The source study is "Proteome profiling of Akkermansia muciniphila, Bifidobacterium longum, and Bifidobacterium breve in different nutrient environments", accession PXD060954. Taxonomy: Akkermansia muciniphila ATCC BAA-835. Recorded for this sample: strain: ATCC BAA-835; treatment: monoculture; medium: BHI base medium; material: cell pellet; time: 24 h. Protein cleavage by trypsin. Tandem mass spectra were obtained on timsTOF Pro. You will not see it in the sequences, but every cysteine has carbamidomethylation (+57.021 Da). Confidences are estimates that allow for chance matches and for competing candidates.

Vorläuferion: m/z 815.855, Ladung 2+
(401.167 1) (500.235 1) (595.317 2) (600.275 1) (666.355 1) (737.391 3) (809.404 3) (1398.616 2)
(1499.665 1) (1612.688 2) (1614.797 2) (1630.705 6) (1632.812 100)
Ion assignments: 600.275 (y4), 1398.616 (y11), 1499.665 (y12 +T), 1630.705 (p)
Interpretation: MTQSEDEPIFYDR - fairly confident, 90%
Modified residues: none
Formula: C70H103N17O26S
Theoretical neutral mass: 1629.6981 Da
Share of listed intensity explained: 8%
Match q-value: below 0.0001
Protein: HEAT repeat domain-containing protein (Amuc_0420, B2UNE6)
Protein's organism: Akkermansia muciniphila
Order not fixed by the main ion series: Q3-I9, F10-R13